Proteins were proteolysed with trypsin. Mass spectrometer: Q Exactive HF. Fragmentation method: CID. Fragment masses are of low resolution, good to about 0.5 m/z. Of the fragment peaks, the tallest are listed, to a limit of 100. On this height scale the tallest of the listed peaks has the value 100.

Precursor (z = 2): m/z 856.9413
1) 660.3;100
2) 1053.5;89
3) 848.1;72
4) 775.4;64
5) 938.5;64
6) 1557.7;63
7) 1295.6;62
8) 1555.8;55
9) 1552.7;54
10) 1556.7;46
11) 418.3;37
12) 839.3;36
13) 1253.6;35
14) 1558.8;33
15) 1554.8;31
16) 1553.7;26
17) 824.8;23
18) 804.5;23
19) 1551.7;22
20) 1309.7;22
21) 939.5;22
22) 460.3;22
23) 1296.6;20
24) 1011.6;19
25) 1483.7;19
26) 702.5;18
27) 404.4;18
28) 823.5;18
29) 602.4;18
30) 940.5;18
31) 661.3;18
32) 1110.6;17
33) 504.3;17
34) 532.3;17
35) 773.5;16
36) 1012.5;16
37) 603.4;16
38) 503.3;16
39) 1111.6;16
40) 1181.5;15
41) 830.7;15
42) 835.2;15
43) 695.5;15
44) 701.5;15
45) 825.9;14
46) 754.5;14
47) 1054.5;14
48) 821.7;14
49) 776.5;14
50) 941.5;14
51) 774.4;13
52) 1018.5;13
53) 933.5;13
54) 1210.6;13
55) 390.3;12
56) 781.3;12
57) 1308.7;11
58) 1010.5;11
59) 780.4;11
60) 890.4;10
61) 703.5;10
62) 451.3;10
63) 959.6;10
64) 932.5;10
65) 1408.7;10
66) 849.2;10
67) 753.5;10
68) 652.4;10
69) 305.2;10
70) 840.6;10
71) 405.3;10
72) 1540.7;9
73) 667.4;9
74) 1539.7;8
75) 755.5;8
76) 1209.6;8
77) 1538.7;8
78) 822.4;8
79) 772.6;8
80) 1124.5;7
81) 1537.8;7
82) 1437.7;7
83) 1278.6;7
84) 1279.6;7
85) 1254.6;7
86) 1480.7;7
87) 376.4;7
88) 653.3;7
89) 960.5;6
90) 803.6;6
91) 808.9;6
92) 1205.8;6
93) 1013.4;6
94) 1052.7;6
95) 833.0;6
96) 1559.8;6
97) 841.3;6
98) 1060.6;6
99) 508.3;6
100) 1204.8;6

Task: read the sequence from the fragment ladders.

Precursor neutral mass is 1711.868 Da (m/z 856.9413, charge state 2+).

Here is the y series, read from the C-terminus and starting from water plus a proton (19.018):
y? 460.3: +441.3 = an unresolved gap
y? 660.3: +200.0 = tentatively A + E, or L/I + S, or T + V, order unknown
y? 775.4: +115.1 = D
y? 890.4: +115.0 = D
y? 1018.5: +128.1 = Q
y? 1181.5: +163.0 = Y
y? 1295.6: +114.1 = N
MH+ - last y ion: 417.3 = L/I with the terminal +304.21

From a start of one proton (1.007), the b ions read from the N-terminal end:
b1 418.3: +417.3 = L/I with the terminal +304.21
b2 532.3: +114.0 = N
b3 695.5: +163.2 = Y
b4 823.5: +128.0 = Q
b5 938.5: +115.0 = D
b6 1053.5: +115.0 = D
b7 1124.5: +71.0 = A
b8 1253.6: +129.1 = E
b10 1437.7: +184.1 = tentatively A + L/I, or P + S, order unknown
b11 1538.7: +101.0 = T
The gap from the last b ion to the whole peptide (MH+, less water) is 156.2, which corresponds to R

That gives [TMTpro]-LNYQDDAE<gap 184.1>TR; these steps do not settle the rest. I and L are not distinguished.

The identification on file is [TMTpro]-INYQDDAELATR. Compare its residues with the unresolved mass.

184.1 Da is LA, whose residues add up to 184.121.
Whole peptide: calculated 1711.870 Da, measured 1711.868.

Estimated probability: 99%
Identified fragments:
ion	m/z
y6	660.3
b6	1053.5
parent-H2O²⁺	848.1
y7	775.4
b5	938.5
y11	1295.6
b1	418.3
b8	1253.6
b5 isotope	939.5
y4	460.3
y11 isotope	1296.6
b4	823.5
y6 isotope	661.3
a2	504.3
b2	532.3
y10	1181.5
b3	695.5
b6 isotope	1054.5
y7 isotope	776.5
y9	1018.5
a1	390.3
y8	890.4
a3	667.4
b11 isotope	1539.7
b11	1538.7
b7	1124.5
b10	1437.7
y11-NH3	1278.6
y11-NH3 isotope	1279.6
b8 isotope	1254.6